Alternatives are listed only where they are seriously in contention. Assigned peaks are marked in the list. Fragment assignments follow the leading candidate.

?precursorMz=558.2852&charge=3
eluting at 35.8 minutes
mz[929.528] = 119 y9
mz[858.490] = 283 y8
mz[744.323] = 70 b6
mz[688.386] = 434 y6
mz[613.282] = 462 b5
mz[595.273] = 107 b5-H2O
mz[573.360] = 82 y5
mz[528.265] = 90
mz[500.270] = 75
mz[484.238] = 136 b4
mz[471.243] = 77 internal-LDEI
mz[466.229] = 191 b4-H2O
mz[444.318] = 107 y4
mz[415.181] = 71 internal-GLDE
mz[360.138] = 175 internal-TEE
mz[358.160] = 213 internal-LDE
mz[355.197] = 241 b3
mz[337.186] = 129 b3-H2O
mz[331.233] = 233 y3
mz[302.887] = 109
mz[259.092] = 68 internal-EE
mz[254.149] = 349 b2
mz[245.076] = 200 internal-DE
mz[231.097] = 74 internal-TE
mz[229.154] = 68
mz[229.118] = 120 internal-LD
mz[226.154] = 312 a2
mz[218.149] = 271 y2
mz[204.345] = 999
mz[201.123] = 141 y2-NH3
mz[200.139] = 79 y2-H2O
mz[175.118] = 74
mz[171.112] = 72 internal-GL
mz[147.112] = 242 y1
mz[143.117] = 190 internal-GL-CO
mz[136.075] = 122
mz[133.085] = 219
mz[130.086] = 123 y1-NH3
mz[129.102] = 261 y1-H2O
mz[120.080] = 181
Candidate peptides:
- [+26.0157]-NLTEEMAGLDEIIAK	90%
PTMs: an acetaldehyde adduct on the N-terminus | Precursor mass error: -3.1 ppm | Matched intensity: 74% | Protein: Myosin-6 (Myh6, Q02566) | Order not shown by the fragments: N1-L2, G8-L9

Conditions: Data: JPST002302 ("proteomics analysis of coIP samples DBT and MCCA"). The biological material was derived from Mus musculus. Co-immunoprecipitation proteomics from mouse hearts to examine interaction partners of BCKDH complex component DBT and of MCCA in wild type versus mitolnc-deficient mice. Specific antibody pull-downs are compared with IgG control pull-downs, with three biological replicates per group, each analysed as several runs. Sample details: genotype: wild type; treatment: anti-MCCA antibody pull-down. Proteolysis was carried out with trypsin. Run on Q Exactive, fragmented with HCD.